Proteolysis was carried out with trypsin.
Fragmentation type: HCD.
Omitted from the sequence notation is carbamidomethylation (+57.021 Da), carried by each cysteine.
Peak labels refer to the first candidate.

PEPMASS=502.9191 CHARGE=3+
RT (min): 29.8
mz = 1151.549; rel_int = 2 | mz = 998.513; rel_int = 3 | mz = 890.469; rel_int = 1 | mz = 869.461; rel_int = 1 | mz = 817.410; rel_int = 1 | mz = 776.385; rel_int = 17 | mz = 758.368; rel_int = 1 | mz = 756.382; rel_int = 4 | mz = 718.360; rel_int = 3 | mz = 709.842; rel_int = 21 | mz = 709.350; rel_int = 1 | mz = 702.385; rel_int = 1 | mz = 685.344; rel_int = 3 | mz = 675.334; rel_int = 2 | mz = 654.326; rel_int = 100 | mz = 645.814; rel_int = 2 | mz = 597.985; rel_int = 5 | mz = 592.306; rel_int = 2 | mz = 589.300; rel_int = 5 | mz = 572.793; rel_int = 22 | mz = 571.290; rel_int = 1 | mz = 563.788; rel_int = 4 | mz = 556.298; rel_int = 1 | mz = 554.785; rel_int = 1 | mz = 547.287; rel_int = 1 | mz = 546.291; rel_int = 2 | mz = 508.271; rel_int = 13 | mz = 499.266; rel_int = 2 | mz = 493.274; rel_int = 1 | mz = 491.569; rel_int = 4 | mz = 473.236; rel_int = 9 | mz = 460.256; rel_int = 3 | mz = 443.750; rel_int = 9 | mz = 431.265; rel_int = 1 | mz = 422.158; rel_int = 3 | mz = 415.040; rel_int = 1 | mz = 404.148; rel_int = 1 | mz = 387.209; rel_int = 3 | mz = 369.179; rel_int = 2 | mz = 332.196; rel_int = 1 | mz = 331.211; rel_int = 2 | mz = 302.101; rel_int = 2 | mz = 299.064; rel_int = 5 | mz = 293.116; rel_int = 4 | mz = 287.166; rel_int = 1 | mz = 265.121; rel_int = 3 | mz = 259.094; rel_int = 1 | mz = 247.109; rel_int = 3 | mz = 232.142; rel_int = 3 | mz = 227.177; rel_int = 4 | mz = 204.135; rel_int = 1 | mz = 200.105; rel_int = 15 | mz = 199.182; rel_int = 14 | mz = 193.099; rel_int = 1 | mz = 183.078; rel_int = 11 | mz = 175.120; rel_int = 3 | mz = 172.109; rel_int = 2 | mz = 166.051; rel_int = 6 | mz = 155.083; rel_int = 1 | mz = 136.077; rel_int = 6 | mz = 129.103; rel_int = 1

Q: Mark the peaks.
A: 136.077: imm. Y; 172.109: a2; 175.120: y1; 183.078: b2-NH3; 200.105: b2; 259.094: int. EE; 265.121: int. YE-CO; 287.166: y4 2+; 293.116: int. YE; 387.209: y6 2+; 404.148: int. YEE-H2O; 422.158: int. YEE; 443.750: y7 2+; 499.266: y8-H2O 2+; 508.271: y8 2+; 556.298: y4-NH3; 563.788: y9-H2O 2+; 572.793: y9 2+; 645.814: y10-NH3 2+; 654.326: y10 2+; 685.344: y5-NH3; 709.350: y11-H2O 2+; 709.842: y11-NH3 2+; 718.360: y11 2+; 756.382: y6-NH3; 869.461: y7-NH3; 998.513: y8-NH3

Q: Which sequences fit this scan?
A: AQYEELAEQNRR, 99%

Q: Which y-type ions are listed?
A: y1, y4, y6, y7, y8, y9, y10 and y11.